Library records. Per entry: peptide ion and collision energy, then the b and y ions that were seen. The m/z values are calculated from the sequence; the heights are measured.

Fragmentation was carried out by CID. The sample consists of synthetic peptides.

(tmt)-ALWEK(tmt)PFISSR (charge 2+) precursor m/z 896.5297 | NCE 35
301.207	0.39 "b1"
349.183	0.08 "y3"
414.291	0.48 "b2"
462.267	0.05 "y4"
532.327	0.41 "y7++"
543.839	0.21 "b5++"
592.366	0.04 "b6++"
596.848	0.08 "y8++"
600.371	0.35 "b3"
609.336	0.07 "y5"
665.900	0.23 "b7++"
689.888	0.44 "y9++"
706.388	1.00 "y6"
722.442	0.31 "b8++"
729.413	0.94 "b4"
746.430	0.51 "y10++"
765.958	0.13 "b9++"
809.474	0.40 "b10++"
1063.646	0.95 "y7"
1086.671	0.65 "b5"
1183.724	0.02 "b6"
1192.689	0.51 "y8"
1330.792	0.07 "b7"
1378.768	0.66 "y9"
1443.876	0.13 "b8"
1491.852	0.33 "y10"
1530.908	0.03 "b9"
1617.940	0.23 "b10"

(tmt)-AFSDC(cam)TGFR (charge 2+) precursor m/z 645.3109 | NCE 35
301.207	0.64 "b1"
322.187	0.03 "y2"
379.209	0.08 "y3"
421.677	0.11 "y7++"
448.276	0.45 "b2"
480.257	0.11 "y4"
535.308	0.36 "b3"
640.287	0.83 "y5"
650.335	1.00 "b4"
755.314	0.12 "y6"
810.365	0.28 "b5"
842.346	0.36 "y7"
911.413	0.38 "b6"
968.435	0.59 "b7"
989.415	0.73 "y8"
1115.503	0.42 "b8"

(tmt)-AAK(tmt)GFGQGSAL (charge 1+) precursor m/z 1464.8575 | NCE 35
729.502	0.64 "b3"
786.524	0.31 "b4"
933.592	0.51 "b5"
990.614	0.32 "b6"
1093.620	0.47 "y9"
1118.672	1.00 "b7"
1164.657	0.75 "y10"
1175.694	0.37 "b8"
1262.726	0.69 "b9"
1333.763	0.95 "b10"

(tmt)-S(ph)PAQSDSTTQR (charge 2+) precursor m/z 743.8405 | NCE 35
303.178	0.02 "y2"
397.169	0.41 "b1"
397.686	0.04 "y7++"
404.225	0.03 "y3"
461.715	0.01 "y8++"
497.233	0.01 "y9++"
505.273	0.03 "y4"
545.760	0.04 "y10++"
565.258	0.08 "b3"
592.305	0.63 "y5"
693.317	0.18 "b4"
707.332	0.08 "y6"
780.349	0.02 "b5"
794.364	0.14 "y7"
895.376	0.33 "b6"
922.422	0.06 "y8"
982.408	0.02 "b7"
993.460	0.02 "y9"
1090.512	1.00 "y10"
1312.562	0.02 "b10"

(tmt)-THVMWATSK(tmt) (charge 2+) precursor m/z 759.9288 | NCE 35
331.218	0.16 "b1"
349.696	0.02 "b4++"
376.276	0.55 "y1"
442.736	0.02 "b5++"
463.308	0.14 "y2"
468.277	0.29 "b2"
478.255	0.05 "b6++"
528.779	0.09 "b7++"
564.355	0.18 "y3"
567.345	0.53 "b3"
594.823	0.03 "y8++"
635.393	0.56 "y4"
698.386	0.54 "b4"
821.472	0.80 "y5"
884.465	0.37 "b5"
952.512	1.00 "y6"
955.502	0.13 "b6"
1051.581	0.53 "y7"
1056.550	0.11 "b7"
1143.582	0.27 "b8"
1188.640	0.47 "y8"

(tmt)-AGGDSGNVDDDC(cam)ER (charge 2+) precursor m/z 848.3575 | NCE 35
358.229	0.05 "b2"
415.250	0.14 "b3"
464.192	0.59 "y3"
530.277	1.00 "b4"
579.219	0.36 "y4"
583.723	0.27 "y10++"
669.747	0.14 "y12++"
674.331	0.14 "b6"
694.246	0.95 "y5"
698.258	0.05 "y13++"
788.374	0.27 "b7"
887.442	0.09 "b8"
1002.469	0.45 "b9"
1079.406	0.05 "y9"
1117.496	0.64 "b10"
1166.438	0.82 "y10"
1232.523	0.50 "b11"
1281.465	0.09 "y11"
1338.486	0.14 "y12"
1395.508	0.27 "y13"
1521.596	0.27 "b13"

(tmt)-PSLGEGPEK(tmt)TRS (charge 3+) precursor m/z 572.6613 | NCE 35
360.732	0.12 "y4++"
363.199	0.02 "y3"
414.255	0.03 "b2"
425.253	0.01 "y5++"
473.780	0.06 "y6++"
502.290	1.00 "y7++"
527.339	0.06 "b3"
584.361	0.09 "b4"
595.322	0.07 "y9++"
651.864	0.06 "y10++"
677.393	0.11 "b9++"
695.380	0.08 "y11++"
713.403	0.63 "b5"
720.457	0.03 "y4"
727.916	0.09 "b10++"
770.425	0.18 "b6"
849.499	0.02 "y5"
996.520	0.05 "b8"
1003.573	0.03 "y7"

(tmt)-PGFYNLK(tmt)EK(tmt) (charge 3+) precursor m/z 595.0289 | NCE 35
188.642	0.08 "y1++"
327.223	0.02 "b1"
376.276	0.65 "y1"
384.244	0.12 "b2"
431.792	0.21 "y3++"
488.334	0.31 "y4++"
505.318	0.40 "y2"
531.313	0.27 "b3"
545.355	0.42 "y5++"
626.887	0.44 "y6++"
639.884	0.59 "b7++"
694.376	0.15 "b4"
700.421	0.39 "y7++"
704.405	1.00 "b8++"
728.932	0.60 "y8++"
808.419	0.22 "b5"
862.576	0.19 "y3"
921.503	0.09 "b6"
975.660	0.05 "y4"
1089.703	0.06 "y5"
1252.767	0.08 "y6"
1399.835	0.07 "y7"
1456.856	0.06 "y8"